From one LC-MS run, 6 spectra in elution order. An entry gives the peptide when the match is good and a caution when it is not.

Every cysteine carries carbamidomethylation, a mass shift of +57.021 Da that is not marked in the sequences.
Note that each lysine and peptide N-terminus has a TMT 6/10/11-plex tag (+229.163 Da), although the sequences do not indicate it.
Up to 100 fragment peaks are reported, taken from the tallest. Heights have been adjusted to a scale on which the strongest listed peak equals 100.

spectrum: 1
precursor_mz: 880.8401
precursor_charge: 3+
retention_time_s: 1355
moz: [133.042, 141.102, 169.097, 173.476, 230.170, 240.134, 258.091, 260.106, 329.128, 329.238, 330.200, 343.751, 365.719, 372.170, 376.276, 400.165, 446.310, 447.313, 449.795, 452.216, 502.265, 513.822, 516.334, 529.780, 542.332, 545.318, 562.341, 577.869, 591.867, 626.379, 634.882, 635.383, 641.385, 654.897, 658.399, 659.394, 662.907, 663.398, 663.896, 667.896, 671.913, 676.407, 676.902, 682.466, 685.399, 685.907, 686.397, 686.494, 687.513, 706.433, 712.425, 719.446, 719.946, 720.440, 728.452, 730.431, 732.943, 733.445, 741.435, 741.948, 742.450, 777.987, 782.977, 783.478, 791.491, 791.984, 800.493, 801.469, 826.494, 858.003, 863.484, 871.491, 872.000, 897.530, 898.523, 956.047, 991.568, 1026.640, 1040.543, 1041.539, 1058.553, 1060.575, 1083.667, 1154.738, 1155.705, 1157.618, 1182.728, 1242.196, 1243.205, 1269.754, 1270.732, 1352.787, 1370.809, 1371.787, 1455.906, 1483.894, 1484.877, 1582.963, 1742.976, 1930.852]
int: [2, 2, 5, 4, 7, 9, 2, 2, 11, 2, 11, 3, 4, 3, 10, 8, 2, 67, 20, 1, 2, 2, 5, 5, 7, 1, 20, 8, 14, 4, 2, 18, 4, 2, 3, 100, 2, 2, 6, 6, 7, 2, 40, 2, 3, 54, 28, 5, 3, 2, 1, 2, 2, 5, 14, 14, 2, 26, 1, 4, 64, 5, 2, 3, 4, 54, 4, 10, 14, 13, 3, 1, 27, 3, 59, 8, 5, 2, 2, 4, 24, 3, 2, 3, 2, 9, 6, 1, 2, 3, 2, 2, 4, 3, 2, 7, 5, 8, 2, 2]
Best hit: VKPDQGVSTLVCPAAPN(+0.98)AK
Confidence: 99%
Modifications: deamidation on N17; Explained intensity: 80%; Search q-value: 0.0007
Explained peaks: 133.04 C(cam) immonium; 141.10 PA-CO internal; 169.10 PA internal; 230.17 whole tag; 240.13 PAA internal; 258.09 CP internal; 260.11 VC internal; 329.13 CPA internal; 329.24 b1; 330.20 y4²⁺; 343.75 b2²⁺; 365.72 y5²⁺; 376.28 y1; 400.17 CPAA internal; 447.31 y2; 449.80 b4²⁺; 452.22 PAAPN(+0.98) internal; 513.82 b5²⁺; 529.78 y8²⁺; 542.33 b6²⁺; 545.32 y3-NH3; 562.34 y3; 591.87 b7²⁺; 626.38 b8-H2O²⁺; 635.38 b8²⁺; 641.39 y4-H2O; 659.39 y4; 676.90 b9-H2O²⁺; 685.91 b9²⁺; 686.49 b2; 730.43 y5; 733.45 b10-H2O²⁺; 742.45 b10²⁺; 782.98 b11-H2O²⁺; 783.48 b11-NH3²⁺; 791.98 b11²⁺; 801.47 y6; 863.48 b12-NH3²⁺; 872.00 b12²⁺; 898.52 y7; 956.05 b14²⁺; 991.57 b15²⁺; 1026.64 b5; 1058.55 y8; 1083.67 b6; 1154.74 a7; 1157.62 y9; 1182.73 b7; 1269.75 b8; 1352.79 b9-H2O; 1370.81 b9; 1455.91 a10; 1483.89 b10; 1582.96 b11

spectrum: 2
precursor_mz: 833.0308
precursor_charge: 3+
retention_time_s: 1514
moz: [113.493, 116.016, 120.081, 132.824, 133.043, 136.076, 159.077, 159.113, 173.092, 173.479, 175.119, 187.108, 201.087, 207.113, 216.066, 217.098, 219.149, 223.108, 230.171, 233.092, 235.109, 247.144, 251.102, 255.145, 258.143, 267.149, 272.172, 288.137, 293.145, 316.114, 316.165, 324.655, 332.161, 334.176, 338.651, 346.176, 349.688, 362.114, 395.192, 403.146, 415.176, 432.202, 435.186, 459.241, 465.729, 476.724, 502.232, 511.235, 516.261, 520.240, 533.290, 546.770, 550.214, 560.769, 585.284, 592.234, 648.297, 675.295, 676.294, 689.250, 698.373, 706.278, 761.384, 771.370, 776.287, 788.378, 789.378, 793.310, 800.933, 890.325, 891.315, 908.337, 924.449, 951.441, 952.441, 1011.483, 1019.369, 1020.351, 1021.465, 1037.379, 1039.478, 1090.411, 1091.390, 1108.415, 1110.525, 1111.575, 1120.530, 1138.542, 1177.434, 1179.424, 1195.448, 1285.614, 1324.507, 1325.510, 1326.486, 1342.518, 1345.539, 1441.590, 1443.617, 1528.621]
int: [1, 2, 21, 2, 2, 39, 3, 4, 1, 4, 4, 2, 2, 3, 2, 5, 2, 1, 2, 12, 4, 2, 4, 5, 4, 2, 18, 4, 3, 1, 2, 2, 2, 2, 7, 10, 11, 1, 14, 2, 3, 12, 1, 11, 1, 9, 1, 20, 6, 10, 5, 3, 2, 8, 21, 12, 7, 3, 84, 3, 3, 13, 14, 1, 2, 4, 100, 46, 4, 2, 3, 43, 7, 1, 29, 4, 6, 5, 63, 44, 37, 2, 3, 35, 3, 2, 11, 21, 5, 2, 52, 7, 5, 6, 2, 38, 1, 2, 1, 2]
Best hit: GDSGCLYSIFGAEDSNCCPR selected as M+3
Confidence: 90%
Modifications: only the fixed ones; Explained intensity: 31%
Explained peaks: 120.08 F immonium; 133.04 C(cam) immonium; 136.08 Y immonium; 175.12 y1; 230.17 whole tag; 255.15 y2-NH3; 272.17 y2; 316.11 AED internal; 362.11 SNC internal; 403.15 AEDS internal; 415.18 y3-NH3; 432.20 y3; 592.23 y4; 689.25 y5-NH3; 706.28 y5; 776.29 y6-NH3; 793.31 y6; 890.33 y7-H2O; 891.32 y7-NH3; 908.34 y7; 1019.37 y8-H2O; 1020.35 y8-NH3; 1037.38 y8; 1090.41 y9-H2O; 1091.39 y9-NH3; 1108.42 y9

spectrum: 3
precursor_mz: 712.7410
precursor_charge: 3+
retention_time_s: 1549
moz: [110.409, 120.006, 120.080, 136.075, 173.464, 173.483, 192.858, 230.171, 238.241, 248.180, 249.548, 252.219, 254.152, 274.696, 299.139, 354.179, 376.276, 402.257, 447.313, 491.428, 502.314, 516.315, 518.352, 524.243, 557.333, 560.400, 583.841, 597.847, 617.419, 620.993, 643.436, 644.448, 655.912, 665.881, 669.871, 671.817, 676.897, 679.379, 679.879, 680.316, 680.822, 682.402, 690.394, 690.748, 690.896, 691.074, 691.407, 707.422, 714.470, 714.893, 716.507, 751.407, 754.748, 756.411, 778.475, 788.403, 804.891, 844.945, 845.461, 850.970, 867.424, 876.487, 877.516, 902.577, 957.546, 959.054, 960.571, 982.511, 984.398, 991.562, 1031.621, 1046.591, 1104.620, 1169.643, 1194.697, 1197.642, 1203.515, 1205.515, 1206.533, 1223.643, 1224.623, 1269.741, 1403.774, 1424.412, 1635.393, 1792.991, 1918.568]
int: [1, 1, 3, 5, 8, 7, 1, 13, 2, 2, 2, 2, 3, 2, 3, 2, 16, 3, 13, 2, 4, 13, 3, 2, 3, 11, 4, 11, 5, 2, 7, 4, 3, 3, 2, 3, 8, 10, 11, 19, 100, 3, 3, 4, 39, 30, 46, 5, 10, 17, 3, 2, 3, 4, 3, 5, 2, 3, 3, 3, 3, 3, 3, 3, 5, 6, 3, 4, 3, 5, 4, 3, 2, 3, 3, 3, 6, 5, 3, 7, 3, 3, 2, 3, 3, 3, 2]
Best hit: KSEVEYYAM(+15.99)LAK selected as M+1
Confidence: 99%
Modifications: oxidation on M9; Explained intensity: 39%; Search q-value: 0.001
Explained peaks: 136.08 Y immonium; 230.17 whole tag; 376.28 y1; 402.26 b3²⁺; 447.31 y2; 516.32 b5²⁺; 560.40 y3; 597.85 b6²⁺; 643.44 y4-CH4SO; 679.38 b7²⁺; 679.88 b7²⁺ 13C; 691.07 precursor-CH4SO³⁺; 691.41 precursor-CH4SO³⁺ 13C; 707.42 y4; 714.89 b8²⁺; 778.48 y5; 788.40 b9²⁺; 844.95 b10²⁺; 902.58 b4; 1031.62 b5; 1104.62 y7; 1169.64 y8-CH4SO; 1194.70 b6

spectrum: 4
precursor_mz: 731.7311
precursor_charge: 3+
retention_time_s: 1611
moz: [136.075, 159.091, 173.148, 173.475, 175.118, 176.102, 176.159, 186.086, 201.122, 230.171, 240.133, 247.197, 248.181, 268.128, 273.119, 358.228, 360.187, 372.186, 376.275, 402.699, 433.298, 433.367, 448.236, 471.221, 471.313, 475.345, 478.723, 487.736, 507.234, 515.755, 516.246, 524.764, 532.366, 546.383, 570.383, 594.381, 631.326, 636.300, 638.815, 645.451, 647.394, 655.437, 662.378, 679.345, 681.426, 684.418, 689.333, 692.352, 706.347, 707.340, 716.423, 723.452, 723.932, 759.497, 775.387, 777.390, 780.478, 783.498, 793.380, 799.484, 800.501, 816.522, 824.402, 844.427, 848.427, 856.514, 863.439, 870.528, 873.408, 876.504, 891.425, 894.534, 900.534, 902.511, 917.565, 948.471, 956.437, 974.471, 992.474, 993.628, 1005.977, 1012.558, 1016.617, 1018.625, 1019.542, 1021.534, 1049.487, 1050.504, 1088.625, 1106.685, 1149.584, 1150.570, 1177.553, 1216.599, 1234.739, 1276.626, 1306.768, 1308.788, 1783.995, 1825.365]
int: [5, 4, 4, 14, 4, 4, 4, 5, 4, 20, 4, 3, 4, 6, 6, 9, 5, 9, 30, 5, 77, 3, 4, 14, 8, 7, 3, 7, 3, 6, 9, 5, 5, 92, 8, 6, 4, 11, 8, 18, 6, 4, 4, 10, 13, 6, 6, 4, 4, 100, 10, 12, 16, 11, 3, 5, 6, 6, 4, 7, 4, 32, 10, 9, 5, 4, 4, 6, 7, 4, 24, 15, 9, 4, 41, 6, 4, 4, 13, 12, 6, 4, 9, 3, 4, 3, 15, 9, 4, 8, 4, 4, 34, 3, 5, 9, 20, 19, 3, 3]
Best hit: W(+31.99)MGAPSTGQVTGNVLGK
Confidence: 75%
Other possibilities: WM(+31.99)GAPSTGQVTGNVLGK (15%)
The doubt is over which residue is modified.
Explained peaks under the best match: 159.09 W immonium; 186.09 GQ internal; 201.12 VT internal; 230.17 whole tag; 273.12 TGN internal; 372.19 VTGN internal; 376.28 y1; 433.30 y2; 448.24 b1; 471.22 PSTGQ internal; 546.38 y3; 636.30 b3; 645.45 y4; 679.35 a4; 689.33 b4-H2O; 707.34 b4; 759.50 y5; 799.48 y6-NH3; 816.52 y6; 873.41 b6-H2O; 891.43 b6; 900.53 y7-NH3; 917.57 y7; 974.47 b7-H2O; 992.47 b7; 1016.62 y8; 1049.49 b8; 1177.55 b9; 1276.63 b10

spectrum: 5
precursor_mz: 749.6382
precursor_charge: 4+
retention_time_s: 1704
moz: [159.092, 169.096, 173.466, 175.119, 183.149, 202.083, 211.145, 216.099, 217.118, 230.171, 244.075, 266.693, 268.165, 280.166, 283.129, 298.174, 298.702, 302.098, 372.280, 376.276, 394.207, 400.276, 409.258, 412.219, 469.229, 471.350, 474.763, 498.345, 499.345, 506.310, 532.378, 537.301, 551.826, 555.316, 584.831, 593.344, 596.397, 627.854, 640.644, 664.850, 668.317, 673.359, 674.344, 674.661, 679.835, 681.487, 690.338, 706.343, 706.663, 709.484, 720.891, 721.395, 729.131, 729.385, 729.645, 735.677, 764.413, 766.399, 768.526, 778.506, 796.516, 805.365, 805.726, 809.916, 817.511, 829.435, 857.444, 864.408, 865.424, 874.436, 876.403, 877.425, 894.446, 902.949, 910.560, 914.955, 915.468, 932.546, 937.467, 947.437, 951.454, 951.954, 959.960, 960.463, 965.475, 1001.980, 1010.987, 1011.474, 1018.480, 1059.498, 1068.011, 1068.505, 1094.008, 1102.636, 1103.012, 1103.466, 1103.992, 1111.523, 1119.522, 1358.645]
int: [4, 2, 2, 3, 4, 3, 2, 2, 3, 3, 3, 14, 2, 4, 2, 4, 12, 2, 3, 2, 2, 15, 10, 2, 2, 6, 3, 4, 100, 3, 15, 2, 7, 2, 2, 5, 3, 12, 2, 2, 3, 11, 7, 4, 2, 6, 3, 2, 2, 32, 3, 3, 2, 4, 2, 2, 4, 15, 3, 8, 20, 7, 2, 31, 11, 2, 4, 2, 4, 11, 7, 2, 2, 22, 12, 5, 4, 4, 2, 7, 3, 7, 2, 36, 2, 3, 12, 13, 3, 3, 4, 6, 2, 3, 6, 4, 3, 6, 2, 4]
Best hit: GLVPLSNTNGESWCM(+15.99)GLDGLDKR selected as M+2
Confidence: 75%
Other possibilities: GLVPLSNTNGESW(+15.99)CMGLDGLDKR selected as M+2 (20%)
The doubt is over which residue is modified.
Explained peaks under the best match: 159.09 W immonium; 175.12 y1; 183.15 PL-CO internal; 202.08 SN internal; 211.15 PL internal; 216.10 NT internal; 230.17 whole tag; 266.69 y2²⁺; 280.17 PLS-H2O internal; 298.17 PLS internal; 372.28 a2; 400.28 b2; 409.26 y5²⁺; 412.22 PLSN internal; 471.35 a3; 499.35 b3; 532.38 y2; 551.83 y8²⁺; 596.40 b4; 681.49 a5; 709.48 b5; 778.51 b6-H2O; 796.52 b6; 817.51 y5; 865.42 y21³⁺; 910.56 b7; 932.55 y6; 1102.64 y8

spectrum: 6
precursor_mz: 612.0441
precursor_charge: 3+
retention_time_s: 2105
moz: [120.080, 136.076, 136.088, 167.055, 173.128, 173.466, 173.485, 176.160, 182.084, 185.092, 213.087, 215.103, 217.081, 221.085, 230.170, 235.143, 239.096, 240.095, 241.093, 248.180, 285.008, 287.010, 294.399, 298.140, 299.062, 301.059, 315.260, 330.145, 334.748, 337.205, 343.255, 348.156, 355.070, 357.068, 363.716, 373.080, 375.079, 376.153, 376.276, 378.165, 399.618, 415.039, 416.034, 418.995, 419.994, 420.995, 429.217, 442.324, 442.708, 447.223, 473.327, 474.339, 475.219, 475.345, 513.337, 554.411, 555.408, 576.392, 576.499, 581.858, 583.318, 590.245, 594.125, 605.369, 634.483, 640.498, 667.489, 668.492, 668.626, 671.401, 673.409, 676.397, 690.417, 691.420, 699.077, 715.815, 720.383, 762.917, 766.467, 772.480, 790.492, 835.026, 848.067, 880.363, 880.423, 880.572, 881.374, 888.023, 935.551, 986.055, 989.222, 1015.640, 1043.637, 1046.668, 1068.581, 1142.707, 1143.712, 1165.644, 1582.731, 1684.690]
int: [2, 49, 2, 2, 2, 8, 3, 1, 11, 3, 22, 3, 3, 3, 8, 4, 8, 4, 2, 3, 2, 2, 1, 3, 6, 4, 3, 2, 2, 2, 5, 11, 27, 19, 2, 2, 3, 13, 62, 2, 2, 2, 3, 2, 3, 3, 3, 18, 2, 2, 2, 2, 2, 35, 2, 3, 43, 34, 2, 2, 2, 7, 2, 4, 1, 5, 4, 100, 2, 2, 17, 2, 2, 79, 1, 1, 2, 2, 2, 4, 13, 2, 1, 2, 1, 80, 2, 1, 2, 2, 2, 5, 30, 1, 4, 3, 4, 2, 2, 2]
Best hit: LVLLPDYVDTVK selected as M+1
Confidence: 99%
Modifications: only the fixed ones; Explained intensity: 75%; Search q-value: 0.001
Explained peaks: 136.08 Y immonium; 185.09 PD-CO internal; 213.09 PD internal; 215.10 VD internal; 217.08 DT internal; 230.17 whole tag; 315.26 a1; 337.21 y4-H2O²⁺; 343.26 b1; 376.15 PDY internal; 376.28 y1; 378.17 DYV internal; 442.32 b2; 475.22 PDYV internal; 475.35 y2; 555.41 b3; 576.39 y3; 583.32 y8²⁺; 590.25 PDYVD internal; 640.50 a4; 668.49 b4; 673.41 y4-H2O; 691.42 y4; 772.48 y5-H2O; 790.49 y5; 880.57 b6; 935.55 y6-H2O; 1015.64 a7; 1043.64 b7; 1068.58 y7; 1142.71 b8; 1143.71 b8 13C

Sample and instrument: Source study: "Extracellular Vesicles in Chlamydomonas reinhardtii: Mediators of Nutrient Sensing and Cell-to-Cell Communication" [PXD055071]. Sample: Chlamydomonas reinhardtii. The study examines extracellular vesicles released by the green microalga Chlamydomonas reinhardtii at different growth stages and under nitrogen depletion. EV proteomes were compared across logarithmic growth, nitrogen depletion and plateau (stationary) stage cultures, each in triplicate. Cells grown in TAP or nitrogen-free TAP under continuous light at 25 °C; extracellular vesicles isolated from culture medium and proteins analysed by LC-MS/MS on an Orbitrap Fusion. Digested with trypsin. Setup: Orbitrap Fusion, HCD.